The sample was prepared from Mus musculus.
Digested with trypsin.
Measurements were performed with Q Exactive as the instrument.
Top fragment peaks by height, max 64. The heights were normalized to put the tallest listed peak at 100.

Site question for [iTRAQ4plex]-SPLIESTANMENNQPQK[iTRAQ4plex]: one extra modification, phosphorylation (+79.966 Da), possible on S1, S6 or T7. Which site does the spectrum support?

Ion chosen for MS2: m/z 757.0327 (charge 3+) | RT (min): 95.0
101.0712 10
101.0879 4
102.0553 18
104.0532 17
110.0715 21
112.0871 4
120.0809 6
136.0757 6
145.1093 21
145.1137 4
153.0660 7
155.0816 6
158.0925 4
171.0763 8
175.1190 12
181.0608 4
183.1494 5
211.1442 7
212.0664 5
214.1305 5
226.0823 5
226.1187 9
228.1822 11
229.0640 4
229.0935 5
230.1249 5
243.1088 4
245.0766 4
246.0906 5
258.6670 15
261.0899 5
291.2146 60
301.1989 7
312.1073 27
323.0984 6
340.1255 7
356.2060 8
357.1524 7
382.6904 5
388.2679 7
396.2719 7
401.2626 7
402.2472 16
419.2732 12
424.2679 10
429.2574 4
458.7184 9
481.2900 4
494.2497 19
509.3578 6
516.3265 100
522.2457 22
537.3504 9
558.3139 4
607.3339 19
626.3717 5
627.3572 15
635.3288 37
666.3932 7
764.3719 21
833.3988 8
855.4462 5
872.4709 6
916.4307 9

Ion evidence (b1 at 312.1073, b3 at 522.2457 and b4 at 635.3288) fits S1, not S6. b1 at 312.1073, b3 at 522.2457 and b4 at 635.3288: consistent with S1, not with T7. S1 carries the modification: [iTRAQ4plex]-S[Phospho]PLIESTANMENNQPQK[iTRAQ4plex].

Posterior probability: 99%
Peak assignments: 291.2146 y1 +K[iTRAQ4plex] | 419.2732 y2 +Q | 516.3265 y3 +P | 258.6670 y3++ | 872.4709 y6 +NNQ | 312.1073 b1 +[iTRAQ4plex]-S[Phospho] | 522.2457 b3 +PL | 635.3288 b4 +I | 764.3719 b5 +E | 401.2626 y2-H2O | 402.2472 y2-NH3 | 626.3717 y4-H2O | 627.3572 y4-NH3 | 855.4462 y6-NH3 | 424.2679 b3-H3PO4 | 537.3504 b4-H3PO4 | 666.3932 b5-H3PO4 | 833.3988 b6-H2O | 494.2497 a3 | 607.3339 a4 | 183.1494 PL-CO internal | 211.1442 PL internal | 226.1187 QP internal | 229.0935 NN internal | 243.1088 NQ internal | 246.0906 NM internal | 261.0899 ME internal | 357.1524 NNQ internal | 101.0712 Q immonium | 102.0553 E immonium | 104.0532 M immonium | 145.1093 tag ion